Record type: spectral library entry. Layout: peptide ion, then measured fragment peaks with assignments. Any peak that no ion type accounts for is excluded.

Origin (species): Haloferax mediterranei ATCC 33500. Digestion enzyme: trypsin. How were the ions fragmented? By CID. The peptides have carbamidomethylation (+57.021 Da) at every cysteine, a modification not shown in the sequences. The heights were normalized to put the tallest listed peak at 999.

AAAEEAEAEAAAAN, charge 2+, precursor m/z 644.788
87.054 [158] immonium N
133.060 [999] y1
143.083 [77] b2
187.072 [118] y2-NH3
201.088 [63] int(AE)
204.097 [499] y2
258.108 [78] y3-NH3
275.139 [57] y3
346.173 [70] y4
401.170 [112] int(AAEE)
472.205 [260] b5
543.237 [218] b6
546.253 [86] y6
617.294 [66] y7
654.273 [103] b7-H2O
672.287 [114] b7
743.311 [103] b8
746.317 [65] y8
844.369 [49] a9
872.359 [85] b9
943.399 [176] b10
1014.443 [99] b11
1067.457 [91] b12-H2O
1085.481 [79] b12
1156.505 [55] b13
Match confidence: 0.99

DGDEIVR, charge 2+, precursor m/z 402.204
72.079 [416] immonium V
86.095 [474] immonium L/I
88.038 [991] a1
175.119 [419] y1
274.188 [491] y2
288.081 [999] b3
302.097 [201] int(GDE)
387.264 [351] y3
417.120 [422] b4
512.194 [609] b5-H2O
516.313 [667] y4
631.334 [448] y5
Match confidence: 0.90

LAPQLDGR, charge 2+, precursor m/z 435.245
70.065 [302] immonium P
84.044 [42] immonium Q-NH3
86.095 [200] immonium L/I
157.134 [171] a2
185.129 [301] b2
343.185 [999] y6++
378.703 [110] y7++
460.250 [57] y4
588.310 [105] y5
685.367 [188] y6
Match confidence: 0.90

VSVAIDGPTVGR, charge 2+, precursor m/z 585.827
70.065 [203] immonium P
72.080 [350] immonium V
86.096 [150] immonium L/I
187.108 [405] b2
258.142 [332] int(SVA)
268.164 [999] b3-H2O
284.193 [99] int(VAI)
314.177 [187] y3-NH3
331.206 [187] y3
357.209 [489] b4
371.229 [260] int(SVAI)
442.301 [82] a5
452.285 [107] b5-H2O
470.294 [173] b5
492.771 [152] y10++
529.307 [205] y5
567.315 [191] b6-H2O
624.335 [85] b7-H2O
701.358 [777] y7
814.440 [359] y8
885.483 [390] y9
939.509 [81] b10
984.536 [225] y10
1071.577 [122] y11
Match confidence: 0.99

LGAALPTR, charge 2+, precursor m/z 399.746
70.065 [70] immonium P
86.096 [999] immonium L/I
143.082 [83] int(AA)
171.112 [238] b2
175.120 [50] y1
185.129 [96] int(AL)
200.100 [28] int(GAA)
242.152 [150] b3
285.193 [45] a4
313.186 [214] b4
314.688 [41] y6++
356.190 [51] y3-NH3
373.217 [241] y3
426.267 [44] b5
486.303 [151] y4
557.339 [225] y5
628.376 [137] y6
685.402 [430] y7
Match confidence: 0.99